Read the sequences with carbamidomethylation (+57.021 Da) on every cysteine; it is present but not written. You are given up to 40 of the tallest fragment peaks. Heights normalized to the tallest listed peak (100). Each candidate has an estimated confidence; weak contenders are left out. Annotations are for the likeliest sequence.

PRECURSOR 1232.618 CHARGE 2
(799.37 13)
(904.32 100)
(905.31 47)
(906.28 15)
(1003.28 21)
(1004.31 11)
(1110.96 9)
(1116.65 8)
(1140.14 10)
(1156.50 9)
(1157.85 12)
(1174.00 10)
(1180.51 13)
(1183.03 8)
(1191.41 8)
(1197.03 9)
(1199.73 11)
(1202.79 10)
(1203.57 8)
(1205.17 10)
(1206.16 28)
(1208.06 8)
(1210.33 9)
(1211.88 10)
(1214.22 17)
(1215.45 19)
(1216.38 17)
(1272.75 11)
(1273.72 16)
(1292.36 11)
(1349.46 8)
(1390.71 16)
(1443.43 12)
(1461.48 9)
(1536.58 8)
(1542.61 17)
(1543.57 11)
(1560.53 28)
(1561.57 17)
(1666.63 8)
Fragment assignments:
m/z 904.32: y8
m/z 1003.28: y9 +V
m/z 1116.65: y10 +I
m/z 1536.58: y14
m/z 799.37: b8
m/z 1461.48: b14
m/z 1560.53: b15 +V
m/z 1215.45: b12-H2O
m/z 1542.61: b15-H2O
m/z 905.31: y8 iso1
m/z 1004.31: y9 iso1
m/z 1216.38: b12-H2O iso1
m/z 1543.57: b15-H2O iso1
m/z 1561.57: b15 iso1
Top candidate: LGSEITVVEFASDIVPTMDGEVR [weak, 60%]

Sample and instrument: Enzyme: trypsin. The experiment used CID for fragmentation. Expect fragment mass errors of up to 0.5 m/z.